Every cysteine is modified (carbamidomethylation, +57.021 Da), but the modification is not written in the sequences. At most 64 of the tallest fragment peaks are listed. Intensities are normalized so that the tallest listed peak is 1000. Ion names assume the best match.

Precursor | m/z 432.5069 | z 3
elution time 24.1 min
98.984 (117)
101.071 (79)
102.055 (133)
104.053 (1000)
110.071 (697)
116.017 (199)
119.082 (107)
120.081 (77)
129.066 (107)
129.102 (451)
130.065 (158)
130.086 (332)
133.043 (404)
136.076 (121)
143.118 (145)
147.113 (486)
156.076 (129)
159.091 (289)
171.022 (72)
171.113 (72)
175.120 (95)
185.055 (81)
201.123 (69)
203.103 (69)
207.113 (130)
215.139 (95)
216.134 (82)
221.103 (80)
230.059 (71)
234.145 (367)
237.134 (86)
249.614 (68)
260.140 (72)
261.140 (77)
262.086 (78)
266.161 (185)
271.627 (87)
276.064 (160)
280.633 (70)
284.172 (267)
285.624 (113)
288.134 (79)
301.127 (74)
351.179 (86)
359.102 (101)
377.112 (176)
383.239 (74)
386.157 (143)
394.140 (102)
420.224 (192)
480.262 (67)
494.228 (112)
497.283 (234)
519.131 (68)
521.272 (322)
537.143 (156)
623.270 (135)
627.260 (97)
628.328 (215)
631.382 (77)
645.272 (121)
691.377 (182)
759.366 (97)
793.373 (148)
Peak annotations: y1 (147.11), y2 (284.17), y3 (383.24), y4 (497.28), y5 (628.33), y6 (759.37), b2 (276.06), b3 (377.11), b4 (537.14), y1-H2O (129.10), y1-NH3 (130.09), y2-H2O (266.16), y4-NH3 (480.26), b3-H2O (359.10), b4-H2O (519.13), a1 (133.04), internal VH (237.13), internal TC (262.09), internal NVH (351.18), M immonium (104.05), H immonium (110.07)
Peptide: CDTCMMNVHK
P(correct): 99%
Molecular formula: C49H82N16O17S4
Theoretical neutral mass: 1294.4927 Da
Precursor error: +4.8 ppm
Intensity explained: 51%
Observed mass: 1294.499 Da
Residues whose order the peaks leave open: C1-D2

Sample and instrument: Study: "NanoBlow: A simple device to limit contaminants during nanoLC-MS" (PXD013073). Biological source: Mus musculus. Experimental condition: material: brain tryptic digest; dose: 100 ng peptide injected. The protease used was trypsin. The peptide ions were fragmented by HCD; the mass spectrometer was Q Exactive.